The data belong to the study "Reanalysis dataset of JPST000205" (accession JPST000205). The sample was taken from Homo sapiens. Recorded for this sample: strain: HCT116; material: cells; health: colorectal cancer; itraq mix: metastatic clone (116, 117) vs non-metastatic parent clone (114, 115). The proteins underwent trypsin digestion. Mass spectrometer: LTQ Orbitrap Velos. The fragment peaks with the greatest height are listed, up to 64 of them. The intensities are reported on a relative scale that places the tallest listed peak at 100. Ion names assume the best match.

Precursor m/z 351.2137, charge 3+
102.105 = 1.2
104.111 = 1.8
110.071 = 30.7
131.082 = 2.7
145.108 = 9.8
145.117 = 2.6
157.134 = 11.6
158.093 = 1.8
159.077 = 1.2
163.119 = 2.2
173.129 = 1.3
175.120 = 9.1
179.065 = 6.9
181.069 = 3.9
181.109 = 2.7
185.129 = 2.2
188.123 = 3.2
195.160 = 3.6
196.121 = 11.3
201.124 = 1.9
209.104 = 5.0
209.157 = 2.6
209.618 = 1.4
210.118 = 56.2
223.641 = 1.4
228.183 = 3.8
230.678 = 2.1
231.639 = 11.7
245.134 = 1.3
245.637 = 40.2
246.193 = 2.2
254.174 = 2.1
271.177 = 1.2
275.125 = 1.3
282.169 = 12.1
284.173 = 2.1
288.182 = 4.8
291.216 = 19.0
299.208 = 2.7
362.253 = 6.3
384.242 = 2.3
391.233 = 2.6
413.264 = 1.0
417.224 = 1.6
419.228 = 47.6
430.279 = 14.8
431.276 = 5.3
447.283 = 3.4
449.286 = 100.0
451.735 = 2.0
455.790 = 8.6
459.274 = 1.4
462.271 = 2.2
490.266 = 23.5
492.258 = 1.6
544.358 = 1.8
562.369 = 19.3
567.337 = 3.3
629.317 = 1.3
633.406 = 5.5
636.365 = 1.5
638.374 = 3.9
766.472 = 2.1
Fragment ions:
  110.071 imm H
  131.082 int(SA-CO)
  145.108 tag ion
  157.134 int(AI-CO)
  159.077 int(SA)
  173.129 int(IS-CO)
  181.109 int(HA-CO)
  185.129 int(AI)
  201.124 int(IS)
  209.104 int(HA)
  210.118 b2^2
  245.637 b3^2
  254.174 a1
  282.169 b1
  291.216 y1
  362.253 y2
  391.233 a2
  419.228 b2
  431.276 y3-H2O
  449.286 y3
  462.271 a3
  490.266 b3
  544.358 y4-H2O
  562.369 y4
  633.406 y5
Best hit: (+144.10)-HHAISAK(+144.10)
Match confidence: 99%
Modified residues: an iTRAQ 4-plex tag on the N-terminus and an iTRAQ 4-plex tag on K7
Chemical formula: C41[13C]6H78N14[15N]2O11
Calculated monoisotopic mass: 1050.6178 Da
Precursor mass error: +1.4 ppm
Backbone bonds with an ion: 6 of 6
Precursor neutral mass: 1050.619 Da
Stretches of unproven order: none